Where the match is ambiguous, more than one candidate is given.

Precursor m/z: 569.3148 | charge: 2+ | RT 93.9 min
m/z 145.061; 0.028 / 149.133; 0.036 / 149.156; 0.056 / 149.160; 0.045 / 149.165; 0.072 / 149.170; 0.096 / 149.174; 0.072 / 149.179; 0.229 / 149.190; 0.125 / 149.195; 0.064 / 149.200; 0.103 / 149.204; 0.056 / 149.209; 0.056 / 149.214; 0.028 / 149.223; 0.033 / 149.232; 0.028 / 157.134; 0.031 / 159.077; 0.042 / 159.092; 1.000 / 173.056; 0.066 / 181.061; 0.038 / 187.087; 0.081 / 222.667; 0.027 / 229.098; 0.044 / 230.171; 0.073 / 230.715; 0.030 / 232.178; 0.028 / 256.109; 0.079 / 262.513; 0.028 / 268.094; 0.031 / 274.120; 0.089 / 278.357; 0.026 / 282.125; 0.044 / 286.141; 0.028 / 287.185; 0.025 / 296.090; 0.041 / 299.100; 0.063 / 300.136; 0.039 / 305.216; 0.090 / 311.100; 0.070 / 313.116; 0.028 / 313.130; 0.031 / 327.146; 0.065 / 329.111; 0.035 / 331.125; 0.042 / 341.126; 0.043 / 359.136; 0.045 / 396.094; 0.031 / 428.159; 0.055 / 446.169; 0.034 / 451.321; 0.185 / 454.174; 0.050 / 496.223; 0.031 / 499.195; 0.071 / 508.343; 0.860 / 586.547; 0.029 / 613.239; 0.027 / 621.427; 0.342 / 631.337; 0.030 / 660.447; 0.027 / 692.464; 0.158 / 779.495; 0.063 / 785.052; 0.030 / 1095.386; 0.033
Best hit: GDWSALGK(tmtpro)
Certainty: 0.99
Not ruled out: none
PTMs: a TMTpro tag on K8
Formula: C45[13C]7H81N11[15N]2O15
Calculated monoisotopic mass: 1136.6151 Da
Backbone bonds with an ion: 6 of 7
From protein: Gap junction alpha-1 protein (Gja1, P23242)
Organism: Mus musculus
Order taken from the database: G1-D2
Assigned peaks: 145.061 [a2]; 159.077 [internal SA]; 159.092 [imm W]; 173.056 [b2]; 256.109 [internal WS-H2O]; 274.120 [internal WS]; 305.216 [whole tag]; 341.126 [b3-H2O]; 359.136 [b3]; 428.159 [b4-H2O]; 446.169 [b4]; 451.321 [y1]; 499.195 [b5-H2O]; 508.343 [y2]; 621.427 [y3]; 692.464 [y4]; 779.495 [y5]

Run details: The sample material stems from Mus musculus. The sample: strain: Ts65Dn x B6C3F1 offspring; material: cerebral cortex synaptic fraction; extract: Triton-insoluble synaptic fraction. Proteins were digested with trypsin. For these measurements the instrument was Orbitrap Fusion.